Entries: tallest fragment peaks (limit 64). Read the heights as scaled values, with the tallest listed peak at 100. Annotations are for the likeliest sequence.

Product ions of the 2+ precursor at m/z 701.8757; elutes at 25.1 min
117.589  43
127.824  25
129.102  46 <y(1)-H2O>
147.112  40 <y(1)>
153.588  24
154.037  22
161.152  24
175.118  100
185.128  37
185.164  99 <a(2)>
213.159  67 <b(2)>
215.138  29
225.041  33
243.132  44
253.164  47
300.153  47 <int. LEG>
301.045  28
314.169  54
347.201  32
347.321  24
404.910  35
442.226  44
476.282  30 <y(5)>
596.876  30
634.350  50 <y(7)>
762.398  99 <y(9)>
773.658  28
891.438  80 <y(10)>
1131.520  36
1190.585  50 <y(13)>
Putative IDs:
* VLEGLEGASAGSGKK [very likely, 90%]
PTMs: none
Matched intensity: 45%
Bond coverage: 6 of 14
From protein: ATP-binding protein (NITMOv2_0506, A0A0K2G8N2)
Taxon: Nitrospira moscoviensis
Order taken from the database: V1-L2, E3-L5, G7-A8, S9-A10, G11-K14

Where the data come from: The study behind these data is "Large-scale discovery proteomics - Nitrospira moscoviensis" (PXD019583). Species: Nitrospira moscoviensis. Recorded for this sample: run type: fraction series; strain: M-1; genome: NZ_CP011801.1; material: cells; medium: NOB mineral salts medium with nitrite; setting: membrane bioreactor, steady state; extract: soluble protein fraction, high pH reversed-phase fractionated; fraction: high pH fraction 3. The protease here was trypsin. Measurements were performed with Q Exactive as the instrument.